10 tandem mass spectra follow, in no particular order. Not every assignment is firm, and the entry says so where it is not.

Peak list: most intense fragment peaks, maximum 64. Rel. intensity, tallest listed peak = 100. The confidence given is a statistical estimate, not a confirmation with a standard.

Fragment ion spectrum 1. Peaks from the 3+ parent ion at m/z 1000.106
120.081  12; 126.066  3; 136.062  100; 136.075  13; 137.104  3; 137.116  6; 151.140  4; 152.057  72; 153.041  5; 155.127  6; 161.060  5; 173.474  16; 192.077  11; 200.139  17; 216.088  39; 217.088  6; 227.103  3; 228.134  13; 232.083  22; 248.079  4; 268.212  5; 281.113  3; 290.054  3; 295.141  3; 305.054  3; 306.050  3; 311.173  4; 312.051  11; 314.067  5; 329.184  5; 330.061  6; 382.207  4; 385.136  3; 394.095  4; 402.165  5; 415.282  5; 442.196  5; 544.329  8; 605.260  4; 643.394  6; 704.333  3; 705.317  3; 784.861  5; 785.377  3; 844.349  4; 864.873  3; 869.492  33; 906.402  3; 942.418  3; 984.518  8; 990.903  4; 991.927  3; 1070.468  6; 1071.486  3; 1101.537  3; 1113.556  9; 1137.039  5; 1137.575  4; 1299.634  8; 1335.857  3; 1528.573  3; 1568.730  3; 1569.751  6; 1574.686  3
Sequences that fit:
* NLTANDPSQEYVAS[Phospho]EGEEDPEVEFLK[Label:13C(6)15N(2)] | high, 95%
PTMs: phosphorylation on S14 and a heavy SILAC label on K26
Observed mass: 2997.296 Da
Ions assigned:
- y7, 869.492
- a2, 200.139
- immonium Y, 136.075
- b2, 228.134
- immonium F, 120.081
- y9, 1113.556
- y4, 544.329
- y8, 984.518
- y11, 1299.634
- y5, 643.394
- y1-H2O, 137.116
- b10, 1070.468
- y1, 155.127
- internal-PSQE, 442.196
- y14-H3PO4++, 784.861
- y3, 415.282
- internal-TAND, 402.165
- y2, 268.212
- b3, 329.184
- b4-H2O, 382.207
- b3-H2O, 311.173
- internal-PSQEY, 605.260
- b10 iso1, 1071.486
- y14-H3PO4, 1568.730
- internal-PSQEYV, 704.333

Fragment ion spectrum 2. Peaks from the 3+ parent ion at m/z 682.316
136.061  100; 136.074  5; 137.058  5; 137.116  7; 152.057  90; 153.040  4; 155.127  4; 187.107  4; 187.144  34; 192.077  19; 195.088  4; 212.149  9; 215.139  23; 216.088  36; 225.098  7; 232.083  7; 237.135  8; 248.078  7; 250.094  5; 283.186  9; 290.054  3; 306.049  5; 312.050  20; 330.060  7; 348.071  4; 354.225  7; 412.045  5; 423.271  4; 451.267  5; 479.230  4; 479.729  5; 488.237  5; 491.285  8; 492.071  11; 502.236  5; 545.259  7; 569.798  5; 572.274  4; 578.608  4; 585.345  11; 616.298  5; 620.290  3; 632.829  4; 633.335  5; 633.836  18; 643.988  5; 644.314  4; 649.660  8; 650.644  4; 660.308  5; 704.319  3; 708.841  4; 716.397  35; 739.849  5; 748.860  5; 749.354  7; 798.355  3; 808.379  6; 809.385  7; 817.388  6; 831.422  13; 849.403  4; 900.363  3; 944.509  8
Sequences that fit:
* TLVHS[Phospho]SSDGHIDPQHAAGK[Label:13C(6)15N(2)] | low, 45%
* TLVHSS[Phospho]SDGHIDPQHAAGK[Label:13C(6)15N(2)] | very low, 30%
* TLVHSSS[Phospho]DGHIDPQHAAGK[Label:13C(6)15N(2)] | very low, 25%
These differ only in where the modification sits.
Observed mass: 2043.926 Da
Ions assigned for the leading candidate:
- y7, 716.397
- a2, 187.144
- b2, 215.139
- y8, 831.422
- y3, 283.186
- y2, 212.149
- y9, 944.509
- p-H3PO4+++, 649.660
- y5, 491.285
- y1-H2O, 137.116
- y15-H3PO4++ iso1, 749.354
- b8-H3PO4, 809.385
- y4, 354.225
- y16-H3PO4++, 817.388
- y11++, 569.798
- y15-H3PO4++, 748.860
- b4, 451.267
- b10-H3PO4++, 502.236
- b12-H3PO4++, 616.298
- a4, 423.271
- y1, 155.127

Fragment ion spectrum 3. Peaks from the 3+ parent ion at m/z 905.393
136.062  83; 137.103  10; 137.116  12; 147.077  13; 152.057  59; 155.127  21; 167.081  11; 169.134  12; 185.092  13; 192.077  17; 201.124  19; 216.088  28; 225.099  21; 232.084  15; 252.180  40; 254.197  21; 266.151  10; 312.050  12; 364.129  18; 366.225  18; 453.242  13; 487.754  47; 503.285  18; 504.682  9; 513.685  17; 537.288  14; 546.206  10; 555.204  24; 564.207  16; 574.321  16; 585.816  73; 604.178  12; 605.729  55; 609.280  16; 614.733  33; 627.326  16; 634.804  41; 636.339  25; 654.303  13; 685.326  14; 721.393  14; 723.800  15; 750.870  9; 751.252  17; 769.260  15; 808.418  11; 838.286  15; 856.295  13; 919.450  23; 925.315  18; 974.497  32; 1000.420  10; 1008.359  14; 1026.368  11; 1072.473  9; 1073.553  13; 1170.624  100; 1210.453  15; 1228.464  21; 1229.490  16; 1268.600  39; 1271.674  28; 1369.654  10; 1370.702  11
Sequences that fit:
* HSS[Phospho]ETFSSTTTVTPVS[Phospho]PSFAHNPK[Label:13C(6)15N(2)] | moderate, 80%
* HS[Phospho]SETFSSTTTVTPVS[Phospho]PSFAHNPK[Label:13C(6)15N(2)] | very low, 10%
These differ only in where the modification sits.
Observed mass: 2713.157 Da
Ions assigned for the leading candidate:
- y11-H3PO4, 1170.624
- y11-H3PO4++, 585.816
- y9-H3PO4++, 487.754
- y11++, 634.804
- y2, 252.180
- y11, 1268.600
- b11-H2O++, 614.733
- y9-H3PO4, 974.497
- y12-H3PO4, 1271.674
- y12-H3PO4++, 636.339
- b11-H2O, 1228.464
- y1, 155.127
- b2, 225.099
- internal-TV, 201.124
- y4, 503.285
- internal-PVS[Phospho], 364.129
- b8-H2O, 925.315
- y3, 366.225
- b9-H2O++, 513.685
- b6-H2O, 751.252
- y5, 574.321
- b10-H2O++, 564.207
- b13++, 723.800
- b6, 769.260
- b7-H2O, 838.286
- y12++, 685.326
- y10-H3PO4++, 537.288
- y6, 721.393
- b7, 856.295
- internal-PS, 185.092
- y8++, 453.242
- y10-H3PO4, 1073.553
- internal-PSFAHN, 654.303
- b5-H2O, 604.178
- y1-H2O, 137.116
- b9-H2O, 1026.368
- internal-PS-H2O, 167.081
- y7, 808.418
- y12, 1369.654
- y9, 1072.473

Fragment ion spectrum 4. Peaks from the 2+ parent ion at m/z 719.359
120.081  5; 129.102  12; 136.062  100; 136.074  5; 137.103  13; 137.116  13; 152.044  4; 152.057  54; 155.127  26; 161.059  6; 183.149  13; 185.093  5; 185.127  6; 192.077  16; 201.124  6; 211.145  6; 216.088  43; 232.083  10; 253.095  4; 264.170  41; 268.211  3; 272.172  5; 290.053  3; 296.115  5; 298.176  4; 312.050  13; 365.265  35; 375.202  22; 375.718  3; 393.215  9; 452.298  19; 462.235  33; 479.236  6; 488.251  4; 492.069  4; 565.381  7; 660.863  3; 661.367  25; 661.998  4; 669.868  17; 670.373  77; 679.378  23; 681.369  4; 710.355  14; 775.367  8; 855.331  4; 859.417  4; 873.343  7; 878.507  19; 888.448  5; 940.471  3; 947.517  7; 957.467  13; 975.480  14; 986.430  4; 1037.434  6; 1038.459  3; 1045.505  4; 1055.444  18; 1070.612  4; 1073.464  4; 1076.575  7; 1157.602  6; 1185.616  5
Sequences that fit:
* R[Label:13C(6)15N(4)]PES[Phospho]PSEISPIK[Label:13C(6)15N(2)] | very high, 99%
PTMs: a heavy SILAC label on R1, phosphorylation on S4 and a heavy SILAC label on K12
Observed mass: 1436.703 Da
Ions assigned:
- p-H3PO4++, 670.373
- b2, 264.170
- y3, 365.265
- b4-H3PO4, 462.235
- y1, 155.127
- b3-H2O, 375.202
- y4, 452.298
- y8, 878.507
- b9-H2O, 1055.444
- b9-H3PO4, 975.480
- p-H2O++, 710.355
- internal-PI-CO, 183.149
- y1-H2O, 137.116
- b3, 393.215
- b7-H3PO4, 775.367
- y5, 565.381
- y9-H3PO4, 947.517
- y10-H3PO4, 1076.575
- b7, 873.343
- internal-PI, 211.145
- internal-IS, 201.124
- b8-H3PO4, 888.448
- b11-H3PO4, 1185.616
- internal-PS, 185.093
- b9-H3PO4++, 488.251
- internal-ISP, 298.176
- b7-H2O, 855.331
- b9, 1073.464
- y9, 1045.505
- b8, 986.430
- y2, 268.211

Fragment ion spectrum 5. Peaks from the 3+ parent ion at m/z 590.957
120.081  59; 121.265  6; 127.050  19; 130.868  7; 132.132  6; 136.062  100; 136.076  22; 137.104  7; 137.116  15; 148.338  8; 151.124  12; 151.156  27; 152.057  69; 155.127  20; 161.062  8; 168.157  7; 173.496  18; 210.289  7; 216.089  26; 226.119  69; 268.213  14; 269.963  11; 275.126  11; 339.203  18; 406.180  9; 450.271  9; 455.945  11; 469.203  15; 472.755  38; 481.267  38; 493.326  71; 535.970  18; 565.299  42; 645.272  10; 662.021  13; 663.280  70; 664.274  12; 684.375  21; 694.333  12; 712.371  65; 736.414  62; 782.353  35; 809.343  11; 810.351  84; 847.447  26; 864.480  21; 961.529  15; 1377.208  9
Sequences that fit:
* TR[Label:13C(6)15N(4)]S[Phospho]LDFPQNEPQIK[Label:13C(6)15N(2)] | very high, 98%
PTMs: a heavy SILAC label on R2, phosphorylation on S3 and a heavy SILAC label on K14
Observed mass: 1769.849 Da
Ions assigned:
- b6, 810.351
- y4, 493.326
- b5, 663.280
- internal-PQ, 226.119
- b6-H3PO4, 712.371
- y6, 736.414
- immonium F, 120.081
- b5-H3PO4, 565.299
- y8++, 481.267
- y8-NH3++, 472.755
- a6, 782.353
- y7-NH3, 847.447
- y7, 864.480
- y1, 155.127
- internal-PQI, 339.203
- y1-H2O, 137.116
- y8, 961.529
- internal-PQNE, 469.203
- y2, 268.213
- b5 iso1, 664.274
- b5-H2O, 645.272
- b4-H3PO4, 450.271

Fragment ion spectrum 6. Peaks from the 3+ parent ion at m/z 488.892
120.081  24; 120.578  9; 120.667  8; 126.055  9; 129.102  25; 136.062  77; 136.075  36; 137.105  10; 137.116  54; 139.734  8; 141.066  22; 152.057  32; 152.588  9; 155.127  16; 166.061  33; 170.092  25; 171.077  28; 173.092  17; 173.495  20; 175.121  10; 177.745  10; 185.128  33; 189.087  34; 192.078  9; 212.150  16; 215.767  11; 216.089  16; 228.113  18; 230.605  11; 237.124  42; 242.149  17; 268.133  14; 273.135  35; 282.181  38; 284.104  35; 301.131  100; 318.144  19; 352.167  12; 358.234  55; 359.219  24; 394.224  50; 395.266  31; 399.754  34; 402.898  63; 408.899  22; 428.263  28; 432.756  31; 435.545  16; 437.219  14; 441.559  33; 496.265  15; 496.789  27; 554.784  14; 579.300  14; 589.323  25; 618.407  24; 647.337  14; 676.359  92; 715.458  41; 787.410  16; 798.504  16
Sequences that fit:
* TS[Phospho]AQTT[Phospho]PSK[Label:13C(6)15N(2)]IPR[Label:13C(6)15N(4)] | low, 50%
* TSAQT[Phospho]T[Phospho]PSK[Label:13C(6)15N(2)]IPR[Label:13C(6)15N(4)] | very low, 30%
* T[Phospho]SAQTT[Phospho]PSK[Label:13C(6)15N(2)]IPR[Label:13C(6)15N(4)] | very low, 15%
These differ only in where the modification sits.
Observed mass: 1463.654 Da
Ions assigned for the leading candidate:
- y6++, 358.234
- y6, 715.458
- y2, 282.181
- y7-H3PO4++, 399.754
- y1, 185.128
- y3, 395.266
- b2-H3PO4, 171.077
- y5, 618.407
- y7-H3PO4, 798.504
- y9-NH3++, 554.784

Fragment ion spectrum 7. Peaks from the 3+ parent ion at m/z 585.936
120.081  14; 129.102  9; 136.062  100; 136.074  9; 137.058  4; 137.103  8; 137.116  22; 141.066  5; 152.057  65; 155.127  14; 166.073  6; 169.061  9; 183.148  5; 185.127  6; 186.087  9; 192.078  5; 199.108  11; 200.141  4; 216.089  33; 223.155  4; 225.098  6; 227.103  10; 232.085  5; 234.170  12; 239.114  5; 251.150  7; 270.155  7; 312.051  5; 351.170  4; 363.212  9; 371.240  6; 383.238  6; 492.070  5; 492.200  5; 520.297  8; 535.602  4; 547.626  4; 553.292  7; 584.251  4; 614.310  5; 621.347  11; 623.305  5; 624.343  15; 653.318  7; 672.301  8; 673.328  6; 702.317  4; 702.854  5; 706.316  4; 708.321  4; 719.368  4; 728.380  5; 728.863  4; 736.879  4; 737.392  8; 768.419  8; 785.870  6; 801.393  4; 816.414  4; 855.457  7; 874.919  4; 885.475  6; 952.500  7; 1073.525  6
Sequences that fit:
* ANNIHSS[Phospho]PSFTHLDK[Label:13C(6)15N(2)] | moderate, 65%
* ANNIHS[Phospho]SPSFTHLDK[Label:13C(6)15N(2)] | very low, 30%
These differ only in where the modification sits.
Observed mass: 1754.786 Da
Ions assigned for the leading candidate:
- y1-H2O, 137.116
- immonium F, 120.081
- y1, 155.127
- y5, 621.347
- b2, 186.087
- b2-NH3, 169.061
- y4, 520.297
- y6, 768.419
- y13-H3PO4++ iso1, 737.392
- y11++, 672.301
- y8, 952.500
- y2, 270.155
- y7, 855.457
- y3, 383.238
- y13++, 785.870
- y11-H3PO4++, 623.305
- y13-H3PO4++, 736.879
- b7-H3PO4, 706.316

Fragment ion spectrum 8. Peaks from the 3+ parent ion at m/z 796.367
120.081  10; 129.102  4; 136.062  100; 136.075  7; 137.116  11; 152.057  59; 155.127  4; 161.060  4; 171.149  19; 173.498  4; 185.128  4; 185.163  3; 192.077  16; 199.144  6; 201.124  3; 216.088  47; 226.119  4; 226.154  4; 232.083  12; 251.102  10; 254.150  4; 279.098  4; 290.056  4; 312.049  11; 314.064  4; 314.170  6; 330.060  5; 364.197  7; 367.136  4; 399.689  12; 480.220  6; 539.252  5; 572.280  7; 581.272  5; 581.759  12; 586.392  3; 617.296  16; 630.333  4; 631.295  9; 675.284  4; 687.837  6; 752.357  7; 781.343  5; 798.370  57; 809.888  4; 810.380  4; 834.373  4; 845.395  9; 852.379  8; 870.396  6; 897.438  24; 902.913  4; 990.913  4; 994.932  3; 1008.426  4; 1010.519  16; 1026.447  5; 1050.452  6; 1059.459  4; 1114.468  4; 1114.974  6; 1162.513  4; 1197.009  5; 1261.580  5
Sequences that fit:
* NDHLTSTTSS[Phospho]PGVIVPESSENK[Label:13C(6)15N(2)] | moderate, 80%
* NDHLTSTTS[Phospho]SPGVIVPESSENK[Label:13C(6)15N(2)] | very low, 15%
These differ only in where the modification sits.
Observed mass: 2386.079 Da
Ions assigned for the leading candidate:
- y7, 798.370
- y8, 897.438
- y9, 1010.519
- y7++, 399.689
- y1-H2O, 137.116
- b8-H2O, 852.379
- y5, 572.280
- b4, 480.220
- b8, 870.396
- y7-NH3, 781.343
- b10-H3PO4, 1026.447
- b5, 581.272
- y1, 155.127
- b3, 367.136
- y15++ iso1, 810.380
- internal-PGV, 254.150
- y15++, 809.888

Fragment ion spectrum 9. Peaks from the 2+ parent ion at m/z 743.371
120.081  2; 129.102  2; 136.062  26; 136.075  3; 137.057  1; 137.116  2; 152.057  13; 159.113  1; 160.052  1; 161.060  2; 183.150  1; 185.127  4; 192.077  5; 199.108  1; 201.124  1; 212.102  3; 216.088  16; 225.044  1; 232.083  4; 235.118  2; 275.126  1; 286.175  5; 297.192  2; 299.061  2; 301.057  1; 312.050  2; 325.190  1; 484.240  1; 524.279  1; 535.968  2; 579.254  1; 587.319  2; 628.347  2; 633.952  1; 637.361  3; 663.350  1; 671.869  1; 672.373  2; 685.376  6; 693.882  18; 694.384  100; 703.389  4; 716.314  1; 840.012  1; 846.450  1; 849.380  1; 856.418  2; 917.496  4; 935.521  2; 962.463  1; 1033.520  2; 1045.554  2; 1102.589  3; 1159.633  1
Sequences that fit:
* GGPLQALTR[Label:13C(6)15N(4)]ES[Phospho]TR[Label:13C(6)15N(4)] | high, 90%
* GGPLQALT[Phospho]R[Label:13C(6)15N(4)]ESTR[Label:13C(6)15N(4)] | very low, 5%
These differ only in where the modification sits.
PTMs: a heavy SILAC label on R9, phosphorylation on S11 and a heavy SILAC label on R13
Observed mass: 1484.727 Da
Ions assigned for the leading candidate:
- p-H3PO4++, 694.384
- y2, 286.175
- y1, 185.127
- b7, 637.361
- b3, 212.102
- b11-H3PO4, 1102.589
- a4, 297.192
- y8-H3PO4, 935.521
- y8, 1033.520
- y7, 962.463
- b4, 325.190
- b6, 524.279
- y6, 849.380
- y4-H3PO4, 484.240

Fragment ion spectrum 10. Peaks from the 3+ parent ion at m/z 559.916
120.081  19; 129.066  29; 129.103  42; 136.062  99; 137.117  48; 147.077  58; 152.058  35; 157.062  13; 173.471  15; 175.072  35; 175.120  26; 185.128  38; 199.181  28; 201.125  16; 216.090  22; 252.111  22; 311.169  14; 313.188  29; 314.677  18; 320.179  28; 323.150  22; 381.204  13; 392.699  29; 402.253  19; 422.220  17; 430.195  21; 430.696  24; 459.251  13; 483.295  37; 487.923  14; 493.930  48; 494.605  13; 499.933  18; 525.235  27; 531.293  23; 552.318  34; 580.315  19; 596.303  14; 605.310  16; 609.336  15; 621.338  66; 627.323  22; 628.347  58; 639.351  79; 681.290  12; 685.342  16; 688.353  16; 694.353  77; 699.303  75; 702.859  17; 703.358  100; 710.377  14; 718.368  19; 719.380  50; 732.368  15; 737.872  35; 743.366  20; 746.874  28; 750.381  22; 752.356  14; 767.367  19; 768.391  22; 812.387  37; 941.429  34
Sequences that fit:
* SSGGR[Label:13C(6)15N(4)]EDLESS[Phospho]GLQR[Label:13C(6)15N(4)] | high, 90%
* SSGGR[Label:13C(6)15N(4)]EDLES[Phospho]SGLQR[Label:13C(6)15N(4)] | very low, 10%
These differ only in where the modification sits.
PTMs: a heavy SILAC label on R5, phosphorylation on S11 and a heavy SILAC label on R15
Observed mass: 1676.726 Da
Ions assigned for the leading candidate:
- y13-H3PO4++, 703.358
- y6-H3PO4, 639.351
- b7, 699.303
- a2, 147.077
- y1, 185.128
- y4, 483.295
- b8, 812.387
- b2, 175.072
- y5-H3PO4, 552.318
- b9, 941.429
- y2, 313.188
- y14-H3PO4++, 746.874
- y6-H3PO4++, 320.179
- y7-H3PO4, 768.391
- y13++, 752.356
- b2-H2O, 157.062
- b7-H2O, 681.290

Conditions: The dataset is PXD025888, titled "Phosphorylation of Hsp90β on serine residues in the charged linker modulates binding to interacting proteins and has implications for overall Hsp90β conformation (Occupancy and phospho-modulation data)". This sample is of Homo sapiens origin. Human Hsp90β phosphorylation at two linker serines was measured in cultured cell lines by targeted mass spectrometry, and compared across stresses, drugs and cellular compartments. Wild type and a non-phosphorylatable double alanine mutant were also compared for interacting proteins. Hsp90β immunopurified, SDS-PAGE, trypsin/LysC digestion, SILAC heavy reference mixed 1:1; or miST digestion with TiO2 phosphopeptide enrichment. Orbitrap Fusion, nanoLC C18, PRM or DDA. Data were collected on Orbitrap Fusion.